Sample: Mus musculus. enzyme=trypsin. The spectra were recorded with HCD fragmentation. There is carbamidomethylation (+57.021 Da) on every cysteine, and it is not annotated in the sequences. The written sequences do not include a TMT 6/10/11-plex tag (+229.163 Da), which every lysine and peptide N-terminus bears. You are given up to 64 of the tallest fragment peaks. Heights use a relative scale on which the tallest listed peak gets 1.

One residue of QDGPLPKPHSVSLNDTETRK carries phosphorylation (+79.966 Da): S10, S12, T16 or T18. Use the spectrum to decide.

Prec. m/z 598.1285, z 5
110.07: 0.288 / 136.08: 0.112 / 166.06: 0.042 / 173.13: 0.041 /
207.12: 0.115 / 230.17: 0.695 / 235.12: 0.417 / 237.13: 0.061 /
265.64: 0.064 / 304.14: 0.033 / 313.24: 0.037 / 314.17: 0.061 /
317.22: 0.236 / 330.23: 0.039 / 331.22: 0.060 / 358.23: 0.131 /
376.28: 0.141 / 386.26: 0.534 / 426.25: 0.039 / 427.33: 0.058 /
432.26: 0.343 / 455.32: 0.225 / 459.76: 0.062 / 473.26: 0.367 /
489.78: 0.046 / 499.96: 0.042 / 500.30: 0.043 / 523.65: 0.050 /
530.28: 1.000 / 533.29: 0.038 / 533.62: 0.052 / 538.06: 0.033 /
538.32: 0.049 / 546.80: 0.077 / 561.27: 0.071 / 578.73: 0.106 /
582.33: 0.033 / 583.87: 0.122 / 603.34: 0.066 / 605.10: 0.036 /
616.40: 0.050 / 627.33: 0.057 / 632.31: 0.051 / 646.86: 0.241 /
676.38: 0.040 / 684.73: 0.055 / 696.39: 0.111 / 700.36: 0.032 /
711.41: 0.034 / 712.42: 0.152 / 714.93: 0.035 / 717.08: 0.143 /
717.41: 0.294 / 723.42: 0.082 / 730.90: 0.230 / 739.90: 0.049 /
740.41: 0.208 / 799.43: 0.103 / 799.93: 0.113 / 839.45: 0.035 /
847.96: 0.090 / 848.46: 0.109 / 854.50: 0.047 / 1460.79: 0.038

The ion evidence from y9++ at 646.86 and y10++ at 696.39 matches a modified S10 and not a modification on S12. The assignment to S10 agrees with y5++ at 432.26, y9++ at 646.86 and y10++ at 696.39, while the assignment to T16 does not. The fragment evidence, y3++ at 317.22, y5++ at 432.26 and y9++ at 646.86, agrees with S10 but not with T18. Site assignment: S10 (QDGPLPKPHS[Phospho]VSLNDTETRK).

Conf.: 0.90
Alternative assignments: QDGPLPKPHSVS[Phospho]LNDTETRK, 0.05
Ion assignments for the first candidate: 530.28 [b3], 230.17 [tag ion], 235.12 [int. PH], 473.26 [b2], 432.26 [y5++], 110.07 [immonium H], 646.86 [y9++], 317.22 [y3++], 730.90 [y11-H3PO4++], 455.32 [int. PK], 740.41 [b5], 712.42 [a5], 376.28 [y1], 358.23 [b1], 207.12 [int. PH-CO], 799.93 [y12-H3PO4++ 13C], 696.39 [y10++], 848.46 [b11++ 13C], 799.43 [y12-H3PO4++], 847.96 [b11++], 546.80 [y7++], 603.34 [y8++], 427.33 [int. PK-CO], 627.33 [b4], 616.40 [y3-NH3], 489.78 [y6++], 330.23 [a1], 1460.79 [y11-H3PO4], 714.93 [b9++], 839.45 [b11-NH3++]